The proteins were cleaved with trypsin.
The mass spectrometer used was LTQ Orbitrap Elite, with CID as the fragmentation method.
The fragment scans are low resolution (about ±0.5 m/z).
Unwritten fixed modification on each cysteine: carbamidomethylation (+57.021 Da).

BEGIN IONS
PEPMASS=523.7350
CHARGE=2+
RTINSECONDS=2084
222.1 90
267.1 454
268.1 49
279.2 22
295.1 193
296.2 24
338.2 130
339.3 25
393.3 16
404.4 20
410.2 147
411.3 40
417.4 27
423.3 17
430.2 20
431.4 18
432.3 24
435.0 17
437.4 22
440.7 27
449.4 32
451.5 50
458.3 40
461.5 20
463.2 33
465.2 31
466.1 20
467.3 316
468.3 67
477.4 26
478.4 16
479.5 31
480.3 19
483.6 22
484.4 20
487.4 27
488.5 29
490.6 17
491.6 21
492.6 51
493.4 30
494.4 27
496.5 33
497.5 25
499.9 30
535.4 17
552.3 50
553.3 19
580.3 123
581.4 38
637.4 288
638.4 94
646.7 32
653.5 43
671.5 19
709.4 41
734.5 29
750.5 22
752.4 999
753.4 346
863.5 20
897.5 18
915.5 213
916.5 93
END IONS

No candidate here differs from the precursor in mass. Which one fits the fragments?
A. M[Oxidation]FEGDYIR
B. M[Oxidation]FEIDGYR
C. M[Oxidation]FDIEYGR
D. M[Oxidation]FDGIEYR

The answer is M[Oxidation]FDGIEYR, option D.

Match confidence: confident
Marked peaks:
267.1: a2
295.1: b2
338.2: y2
410.2: b3
411.3: b3+i
467.3: y3
468.3: y3+i
552.3: a5
580.3: y4 or b5
637.4: y5
638.4: y5+i
709.4: b6
734.5: y6-H2O
752.4: y6
753.4: y6+i